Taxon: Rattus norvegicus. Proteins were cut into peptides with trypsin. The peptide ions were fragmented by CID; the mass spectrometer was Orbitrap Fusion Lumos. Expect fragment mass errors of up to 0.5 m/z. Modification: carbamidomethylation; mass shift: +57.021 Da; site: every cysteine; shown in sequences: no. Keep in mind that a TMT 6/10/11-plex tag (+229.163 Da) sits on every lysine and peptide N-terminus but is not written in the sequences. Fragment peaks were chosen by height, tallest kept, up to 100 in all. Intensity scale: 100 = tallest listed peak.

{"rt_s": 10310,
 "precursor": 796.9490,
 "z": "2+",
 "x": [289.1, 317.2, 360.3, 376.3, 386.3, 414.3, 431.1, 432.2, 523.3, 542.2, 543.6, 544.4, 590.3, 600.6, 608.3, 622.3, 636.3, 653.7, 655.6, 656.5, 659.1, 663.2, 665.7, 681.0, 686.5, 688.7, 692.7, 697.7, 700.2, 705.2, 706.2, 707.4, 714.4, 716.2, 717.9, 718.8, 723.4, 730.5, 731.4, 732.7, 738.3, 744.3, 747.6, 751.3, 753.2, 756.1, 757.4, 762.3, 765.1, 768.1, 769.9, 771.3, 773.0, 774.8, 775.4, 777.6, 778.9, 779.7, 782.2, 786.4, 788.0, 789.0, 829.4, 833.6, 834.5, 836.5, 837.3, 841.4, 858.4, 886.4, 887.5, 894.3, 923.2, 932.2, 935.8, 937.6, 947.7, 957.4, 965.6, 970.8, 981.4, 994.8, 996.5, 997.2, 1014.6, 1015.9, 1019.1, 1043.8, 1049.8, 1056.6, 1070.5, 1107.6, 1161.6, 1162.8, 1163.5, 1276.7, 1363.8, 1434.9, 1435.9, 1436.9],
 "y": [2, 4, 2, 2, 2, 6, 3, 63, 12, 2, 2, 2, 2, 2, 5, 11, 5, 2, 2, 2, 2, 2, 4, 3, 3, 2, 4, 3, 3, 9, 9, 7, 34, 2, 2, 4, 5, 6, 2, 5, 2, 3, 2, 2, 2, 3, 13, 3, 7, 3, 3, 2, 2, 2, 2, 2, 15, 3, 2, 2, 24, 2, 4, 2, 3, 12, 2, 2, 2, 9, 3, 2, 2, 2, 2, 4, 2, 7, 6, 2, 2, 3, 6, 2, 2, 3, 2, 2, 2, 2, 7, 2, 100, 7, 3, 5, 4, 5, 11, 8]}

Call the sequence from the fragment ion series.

The 2+ precursor at m/z 796.9490 corresponds to a neutral mass of 1591.883 Da.

y series (read from the C-terminus; start 19.018, water plus a proton):
y2 523.3: +504.3 = a gap (could be F + K(+229.16), or K(+229.16) + M(+15.99), in either order)
y3 636.3: +113.0 = L/I
y4 707.4: +71.1 = A
y5 836.5: +129.1 = E
y6 965.6: +129.1 = E
y8 1161.6: +196.0 = a gap (could be P + V, in either order)
y9 1276.7: +115.1 = D
Difference between MH+ and the last y ion: 316.2 = S with the terminal +229.16

b series, reading in from the N-terminus, initial value a proton (1.007):
b1 317.2: +316.2 = S with the terminal +229.16
b2 432.2: +115.0 = D
b? 757.4: +325.2 = residues not identified by this step
b? 886.4: +129.0 = E
b? 957.4: +71.0 = A
b? 1070.5: +113.1 = L/I
From the end of the b ladder to the whole peptide (MH+, less water): 504.4 = a gap (could be F + K(+229.16), or K(+229.16) + M(+15.99), in either order)

Sequence with mass gaps: SD<gap 196.0>EEAL<gap 504.3>. Any L could be I.

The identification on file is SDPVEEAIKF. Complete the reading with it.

- PV: calculated 196.121, observed 196.0
- K(tmt)F: calculated 504.326, observed 504.3
The peptide's calculated mass is 1591.886 Da.

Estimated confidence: 99%
Annotation: {"289.1": "a1", "317.2": "b1", "414.3": "b2-H2O", "432.2": "b2", "523.3": "y2", "636.3": "y3", "707.4": "y4", "714.4": "b9(2+)", "757.4": "b5", "788.0": "parent-H2O(2+)", "836.5": "y5", "837.3": "y5 iso1", "858.4": "a6", "886.4": "b6", "887.5": "b6 iso1", "957.4": "b7", "965.6": "y6", "1070.5": "b8", "1161.6": "y8", "1162.8": "y8 iso1", "1276.7": "y9"}